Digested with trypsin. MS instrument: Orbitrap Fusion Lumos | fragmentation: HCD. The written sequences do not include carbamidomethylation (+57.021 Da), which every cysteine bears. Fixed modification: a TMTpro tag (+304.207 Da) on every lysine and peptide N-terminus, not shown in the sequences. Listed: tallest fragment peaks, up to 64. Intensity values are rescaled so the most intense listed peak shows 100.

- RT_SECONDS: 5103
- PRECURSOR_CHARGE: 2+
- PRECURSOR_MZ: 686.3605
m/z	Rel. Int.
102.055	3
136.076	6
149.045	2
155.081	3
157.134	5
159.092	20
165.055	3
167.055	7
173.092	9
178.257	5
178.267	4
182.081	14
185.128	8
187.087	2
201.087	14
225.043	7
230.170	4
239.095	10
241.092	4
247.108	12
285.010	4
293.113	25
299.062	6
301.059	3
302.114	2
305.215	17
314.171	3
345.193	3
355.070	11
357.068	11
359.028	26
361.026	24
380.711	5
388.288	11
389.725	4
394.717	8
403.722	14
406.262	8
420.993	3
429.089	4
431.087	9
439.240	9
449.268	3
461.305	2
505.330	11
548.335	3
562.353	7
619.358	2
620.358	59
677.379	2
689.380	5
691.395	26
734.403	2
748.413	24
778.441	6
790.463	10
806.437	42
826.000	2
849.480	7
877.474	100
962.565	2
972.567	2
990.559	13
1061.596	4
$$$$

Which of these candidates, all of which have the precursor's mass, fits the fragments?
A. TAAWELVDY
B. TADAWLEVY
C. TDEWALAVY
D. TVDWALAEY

(D)

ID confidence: 99%
Fragment ions: 102.055 E immonium | 136.076 Y immonium | 157.134 int. AL-CO | 159.092 W immonium | 173.092 int. AE-CO | 182.081 y1 | 185.128 int. AL | 201.087 int. AE | 293.113 y2-H2O | 302.114 int. DW | 305.215 tag ion | 314.171 int. LAE | 406.262 b1 | 505.330 b2 | 620.358 b3 | 778.441 a4 | 806.437 b4 | 849.480 a5 | 877.474 b5 | 962.565 a6 | 990.559 b6 | 1061.596 b7